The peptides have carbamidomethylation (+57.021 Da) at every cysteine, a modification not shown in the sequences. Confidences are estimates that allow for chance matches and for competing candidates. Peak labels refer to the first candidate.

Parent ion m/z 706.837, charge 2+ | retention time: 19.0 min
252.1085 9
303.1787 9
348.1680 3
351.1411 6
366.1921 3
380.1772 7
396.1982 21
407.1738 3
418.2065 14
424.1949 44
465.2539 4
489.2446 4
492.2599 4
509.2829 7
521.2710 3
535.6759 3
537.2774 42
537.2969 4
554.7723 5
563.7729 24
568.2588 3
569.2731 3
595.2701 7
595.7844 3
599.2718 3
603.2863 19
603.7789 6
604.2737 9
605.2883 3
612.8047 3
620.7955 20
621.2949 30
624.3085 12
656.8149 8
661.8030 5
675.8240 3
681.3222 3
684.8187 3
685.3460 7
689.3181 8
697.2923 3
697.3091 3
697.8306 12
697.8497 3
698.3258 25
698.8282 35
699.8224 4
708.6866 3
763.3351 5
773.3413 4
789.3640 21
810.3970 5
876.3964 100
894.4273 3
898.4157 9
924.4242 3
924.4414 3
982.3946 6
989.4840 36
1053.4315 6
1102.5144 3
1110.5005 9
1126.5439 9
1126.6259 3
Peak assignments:
ion	m/z
y3	303.18
y4	418.21
y5	489.24
y6	603.29
y7	789.36
y8	876.40
y9	989.48
y10	1126.54
y10++	563.77
y11++	620.80
b4	424.19
b5	537.28
b6	624.31
b7	810.40
b8	924.42
b10	1110.50
y10-H2O++	554.77
b4-NH3	407.17
a4	396.20
a5	509.28
parent-H2O++	697.83
parent-NH3++	698.33
internal NH	252.11
y11++ isotope	621.29
parent-NH3++ isotope	698.83
Rank 1: TANHISWNADGAR [very strong, 99%]
Mods: none | Chemical formula: C59H89N21O20 | Theoretical neutral mass: 1411.6593 Da | Explained intensity: 75% | Backbone bonds with an ion: 9 of 12 | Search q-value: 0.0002 | Observed mass: 1411.659 Da

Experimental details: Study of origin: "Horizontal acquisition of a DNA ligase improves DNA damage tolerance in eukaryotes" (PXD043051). The sample was obtained from Adineta vaga. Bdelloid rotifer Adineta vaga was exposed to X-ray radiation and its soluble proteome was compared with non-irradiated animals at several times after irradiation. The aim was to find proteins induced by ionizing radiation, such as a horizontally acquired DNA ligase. The sample: material: whole animal soluble protein extract. The protease here was trypsin. Acquired on timsTOF Pro.